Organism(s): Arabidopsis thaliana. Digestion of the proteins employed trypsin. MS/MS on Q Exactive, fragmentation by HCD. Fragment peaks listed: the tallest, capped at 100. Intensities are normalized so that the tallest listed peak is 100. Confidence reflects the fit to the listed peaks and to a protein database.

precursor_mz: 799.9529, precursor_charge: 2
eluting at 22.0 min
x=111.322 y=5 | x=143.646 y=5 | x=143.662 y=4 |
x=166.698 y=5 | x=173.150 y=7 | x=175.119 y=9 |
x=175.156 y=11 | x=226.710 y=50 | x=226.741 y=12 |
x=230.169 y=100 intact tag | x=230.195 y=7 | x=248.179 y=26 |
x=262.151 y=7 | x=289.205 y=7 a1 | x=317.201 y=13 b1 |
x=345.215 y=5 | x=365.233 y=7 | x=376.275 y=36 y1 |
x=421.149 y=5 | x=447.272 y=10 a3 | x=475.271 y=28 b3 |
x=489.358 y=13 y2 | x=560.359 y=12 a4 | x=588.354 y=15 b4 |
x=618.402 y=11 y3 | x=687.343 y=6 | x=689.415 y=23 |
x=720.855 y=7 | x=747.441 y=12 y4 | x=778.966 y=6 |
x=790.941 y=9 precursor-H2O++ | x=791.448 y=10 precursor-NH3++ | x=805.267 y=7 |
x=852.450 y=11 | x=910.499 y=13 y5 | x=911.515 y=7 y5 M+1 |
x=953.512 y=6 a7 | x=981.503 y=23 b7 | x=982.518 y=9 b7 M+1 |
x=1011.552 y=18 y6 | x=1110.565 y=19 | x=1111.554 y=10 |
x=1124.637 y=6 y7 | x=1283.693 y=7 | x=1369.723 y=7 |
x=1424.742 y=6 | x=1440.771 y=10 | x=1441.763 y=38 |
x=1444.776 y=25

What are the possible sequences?
(tmt)-SGTITYEELK(tmt) [very strong, 99%]